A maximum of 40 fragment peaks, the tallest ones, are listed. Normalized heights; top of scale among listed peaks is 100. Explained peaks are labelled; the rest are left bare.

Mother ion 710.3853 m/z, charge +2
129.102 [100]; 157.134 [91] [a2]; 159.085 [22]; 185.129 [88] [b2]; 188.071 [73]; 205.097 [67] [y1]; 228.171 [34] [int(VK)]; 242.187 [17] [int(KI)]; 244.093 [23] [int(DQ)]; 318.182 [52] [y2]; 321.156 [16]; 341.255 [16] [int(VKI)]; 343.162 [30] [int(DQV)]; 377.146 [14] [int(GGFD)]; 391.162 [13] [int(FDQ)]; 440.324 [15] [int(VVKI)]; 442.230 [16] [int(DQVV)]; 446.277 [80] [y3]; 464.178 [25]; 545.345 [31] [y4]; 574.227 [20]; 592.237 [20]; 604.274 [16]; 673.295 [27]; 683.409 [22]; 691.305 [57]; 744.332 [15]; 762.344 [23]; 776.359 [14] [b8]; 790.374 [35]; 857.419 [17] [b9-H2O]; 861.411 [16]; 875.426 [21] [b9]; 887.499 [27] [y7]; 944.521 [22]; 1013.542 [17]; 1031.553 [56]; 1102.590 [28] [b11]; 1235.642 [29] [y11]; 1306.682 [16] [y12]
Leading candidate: IASGGFDQVVKIW
Chance of being right: 99%
Molecular formula: C67H102N16O18
Intensity explained: 56%
Bond coverage: 8 of 12
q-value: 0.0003
Protein: WD_REPEATS_REGION domain-containing protein (CELE_T02H6.1, A9D0C6)
Protein's organism: Caenorhabditis elegans
Observed mass: 1418.756 Da
Order not shown by the fragments: S3-F6, D7-Q8

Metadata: The specimen is from Caenorhabditis elegans. Experimental condition: strain: syp-4::ha(ie29); gfp::cosa-1(meIs8); genotype: HA-tagged SYP-4, GFP-tagged COSA-1; material: meiotic nuclei from germline; time: young adult (48 hours after L1); medium: peptone-enriched nematode growth medium with E. coli OP50; treatment: bait: anti-HA antibody (SYP-4::HA); extract: anti-HA immunoprecipitation, in-gel digestion. The proteins had been digested by chymotrypsin.